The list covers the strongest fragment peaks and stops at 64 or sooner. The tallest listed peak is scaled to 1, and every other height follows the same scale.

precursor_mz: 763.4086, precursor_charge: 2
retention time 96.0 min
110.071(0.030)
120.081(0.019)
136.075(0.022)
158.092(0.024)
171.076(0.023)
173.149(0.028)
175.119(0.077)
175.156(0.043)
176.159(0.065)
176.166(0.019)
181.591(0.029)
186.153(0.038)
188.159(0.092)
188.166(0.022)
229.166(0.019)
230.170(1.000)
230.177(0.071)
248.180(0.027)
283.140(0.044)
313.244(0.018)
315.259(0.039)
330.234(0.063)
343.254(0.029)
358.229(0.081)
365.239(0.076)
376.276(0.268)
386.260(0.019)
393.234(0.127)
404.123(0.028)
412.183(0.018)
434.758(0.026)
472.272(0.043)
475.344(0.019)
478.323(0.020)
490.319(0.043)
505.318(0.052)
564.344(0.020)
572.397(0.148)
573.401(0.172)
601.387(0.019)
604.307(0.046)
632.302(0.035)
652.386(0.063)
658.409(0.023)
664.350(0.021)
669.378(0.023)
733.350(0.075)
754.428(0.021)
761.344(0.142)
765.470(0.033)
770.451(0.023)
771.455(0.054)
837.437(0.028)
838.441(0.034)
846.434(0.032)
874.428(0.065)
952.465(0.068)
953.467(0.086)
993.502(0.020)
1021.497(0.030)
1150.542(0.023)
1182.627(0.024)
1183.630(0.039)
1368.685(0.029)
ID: [TMT6plex]-QNC[Carbamidomethyl]ELFEK[TMT6plex]
Est. probability: 99%
PTMs: a TMT 6/10/11-plex tag on the N-terminus, carbamidomethylation on C3 and a TMT 6/10/11-plex tag on K8
Elemental formula: C61[13C]8H110N14[15N]2O20S
Theoretical neutral mass: 1524.8012 Da
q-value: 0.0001
Order taken from the database: none
Peak assignments:
376.276,y1
505.318,y2
652.386,y3
765.470,y4
358.229,b1
472.272,b2
632.302,b3
761.344,b4
874.428,b5
1021.497,b6
1150.542,b7
330.234,a1
604.307,a3
733.350,a4
846.434,a5
993.502,a6
404.123,int. NC[Carbamidomethyl]E
120.081,imm. F
230.170,intact tag

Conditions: Sample organism: Sus scrofa domesticus. Conditions of this sample: material: lung tissue; tmt mix: control and hydrogen sulfide inhalation lung samples; fraction: fraction 4. The proteins were cleaved with trypsin. Run on Orbitrap Fusion Lumos, fragmented with HCD.